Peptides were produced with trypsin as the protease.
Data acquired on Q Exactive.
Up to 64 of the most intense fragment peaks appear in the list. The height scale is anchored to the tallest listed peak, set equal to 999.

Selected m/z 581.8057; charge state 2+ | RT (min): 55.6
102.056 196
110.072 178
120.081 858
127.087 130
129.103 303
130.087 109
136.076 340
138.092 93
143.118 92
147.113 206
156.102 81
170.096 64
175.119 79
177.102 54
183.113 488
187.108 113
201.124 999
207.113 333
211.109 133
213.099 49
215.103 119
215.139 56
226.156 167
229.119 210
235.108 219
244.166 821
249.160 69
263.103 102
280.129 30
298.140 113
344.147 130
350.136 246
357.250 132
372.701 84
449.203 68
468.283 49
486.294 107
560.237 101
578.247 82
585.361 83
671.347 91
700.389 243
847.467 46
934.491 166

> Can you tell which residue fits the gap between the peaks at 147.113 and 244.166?
Gap: 97.053 | Match: proline (P) | Residue mass: 97.053

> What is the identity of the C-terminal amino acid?
K = lysine.

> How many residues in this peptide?
A total of 10 residues.

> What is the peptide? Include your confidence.
#1 EVSFDVELPK (prob. 0.99)

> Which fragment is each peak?
a1+ 102.056
F immonium 120.081
y1-H2O+ 129.103
y1-NH3+ 130.087
y1+ 147.113
int. VS 187.108
a2+ 201.124
int. SF-CO 207.113
b2-H2O+ 211.109
int. DV 215.103
y2-H2O+ 226.156
b2+ 229.119
int. SF 235.108
y2+ 244.166
int. FD 263.103
b3-H2O+ 298.140
int. DVE 344.147
int. SFD 350.136
y3+ 357.250
int. VSFD 449.203
y4-H2O+ 468.283
y4+ 486.294
b5-H2O+ 560.237
b5+ 578.247
y5+ 585.361
y6+ 700.389
y8+ 934.491